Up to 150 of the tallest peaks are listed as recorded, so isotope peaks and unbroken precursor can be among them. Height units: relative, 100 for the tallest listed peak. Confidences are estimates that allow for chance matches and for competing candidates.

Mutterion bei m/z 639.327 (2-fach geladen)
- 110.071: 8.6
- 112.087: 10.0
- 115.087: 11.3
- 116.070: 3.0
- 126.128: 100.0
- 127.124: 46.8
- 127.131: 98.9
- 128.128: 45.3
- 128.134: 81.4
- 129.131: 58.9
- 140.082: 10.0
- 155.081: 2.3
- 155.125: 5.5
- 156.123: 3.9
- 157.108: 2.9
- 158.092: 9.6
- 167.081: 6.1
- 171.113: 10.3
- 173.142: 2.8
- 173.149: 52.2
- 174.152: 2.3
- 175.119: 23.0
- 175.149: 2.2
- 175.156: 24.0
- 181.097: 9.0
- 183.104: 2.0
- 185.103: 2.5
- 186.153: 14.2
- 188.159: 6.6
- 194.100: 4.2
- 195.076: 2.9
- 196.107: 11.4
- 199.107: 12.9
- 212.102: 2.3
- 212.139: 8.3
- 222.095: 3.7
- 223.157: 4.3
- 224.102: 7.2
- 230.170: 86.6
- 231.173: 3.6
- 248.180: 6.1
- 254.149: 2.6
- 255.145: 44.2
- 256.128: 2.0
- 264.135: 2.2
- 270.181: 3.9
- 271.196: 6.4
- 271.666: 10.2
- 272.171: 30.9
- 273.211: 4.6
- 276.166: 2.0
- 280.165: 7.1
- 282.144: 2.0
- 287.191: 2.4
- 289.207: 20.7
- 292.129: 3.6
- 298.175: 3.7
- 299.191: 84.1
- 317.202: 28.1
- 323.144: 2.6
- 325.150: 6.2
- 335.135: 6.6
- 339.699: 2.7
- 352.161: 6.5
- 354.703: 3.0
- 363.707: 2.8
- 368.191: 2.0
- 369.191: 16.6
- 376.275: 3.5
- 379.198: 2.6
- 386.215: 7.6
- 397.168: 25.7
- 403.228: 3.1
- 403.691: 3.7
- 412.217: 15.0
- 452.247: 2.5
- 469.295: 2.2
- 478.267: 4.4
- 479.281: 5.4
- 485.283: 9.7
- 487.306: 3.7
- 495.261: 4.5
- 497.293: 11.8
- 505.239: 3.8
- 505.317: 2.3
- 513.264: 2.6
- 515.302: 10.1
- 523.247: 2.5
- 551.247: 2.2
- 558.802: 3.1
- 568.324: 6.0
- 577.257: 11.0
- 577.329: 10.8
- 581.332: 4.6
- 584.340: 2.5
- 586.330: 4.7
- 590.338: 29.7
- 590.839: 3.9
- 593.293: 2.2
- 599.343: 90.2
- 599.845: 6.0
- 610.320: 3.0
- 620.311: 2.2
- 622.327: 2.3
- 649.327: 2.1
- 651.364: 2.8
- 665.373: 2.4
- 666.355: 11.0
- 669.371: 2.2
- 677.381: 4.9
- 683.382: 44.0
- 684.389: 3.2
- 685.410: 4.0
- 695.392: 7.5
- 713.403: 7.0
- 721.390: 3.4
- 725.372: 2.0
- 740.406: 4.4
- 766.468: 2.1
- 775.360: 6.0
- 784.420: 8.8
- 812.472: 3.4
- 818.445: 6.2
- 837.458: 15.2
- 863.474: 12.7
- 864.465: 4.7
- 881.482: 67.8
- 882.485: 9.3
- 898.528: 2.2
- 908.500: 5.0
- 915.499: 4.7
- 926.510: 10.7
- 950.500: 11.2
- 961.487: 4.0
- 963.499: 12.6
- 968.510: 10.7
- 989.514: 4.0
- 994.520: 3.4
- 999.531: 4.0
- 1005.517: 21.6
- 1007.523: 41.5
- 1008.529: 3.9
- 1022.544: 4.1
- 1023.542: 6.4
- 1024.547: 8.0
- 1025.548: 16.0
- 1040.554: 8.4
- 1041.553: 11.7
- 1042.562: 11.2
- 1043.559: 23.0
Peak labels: y(1) +R 175.12; y(2) +P 272.17; y(3) +N 386.22; y(4) +V 485.28; y(5) +T 586.33; y(6) +P 683.38; y(8) +PT 881.48; b(1) +[TMT6plex]-S[Phospho] 397.17; y(1)-H2O 157.11; y(1)-NH3 158.09; y(2)-NH3 255.15; y(3)-NH3 369.19; y(5)-H2O 568.32; y(6)-H2O 665.37; y(6)-NH3 666.36; y(8)-H2O 863.47; b(3)-H3PO4 497.29; b(3)-H2O 577.26; b(5)-H3PO4 695.39; b(5)-H2O 775.36; b(7)-H3PO4 908.50; precursor-H3PO4(2+) 590.34; internal PTV-H2O 280.17; internal PTV 298.18; internal PTVN 412.22; internal PTPTVN 610.32; immonium R-NH3 112.09; cleaved tag 230.17; reporter ion 126.13; reporter ion 127.12; reporter ion 127.13; reporter ion 128.13; reporter ion 128.13; reporter ion 129.13; cleaved tag M+1 231.17; precursor-H3PO4(2+) M+1 590.84; y(6) M+1 684.39; y(8) M+1 882.49
Proposed sequence: [TMT6plex]-S[Phospho]PTPTVNPR, 99%
Calculated monoisotopic mass: 1276.6380 Da
Matched intensity: 51%
Bonds covered: 7 of 8
Source protein: HMG box transcription factor BBX (BBX, Q8WY36)
Position in protein: 159-167
Species: Homo sapiens
Observed mass: 1276.639 Da
Order not fixed by the main ion series: P2-T3

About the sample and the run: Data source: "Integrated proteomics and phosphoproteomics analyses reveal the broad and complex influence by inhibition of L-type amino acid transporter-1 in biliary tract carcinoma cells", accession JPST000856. Organism of origin: Homo sapiens. Sample conditions: strain: HuCCT1; material: biliary tract cancer cells; extract: IMAC phosphopeptide enrichment. The digestion used trypsin. The instrument in this experiment was Q Exactive.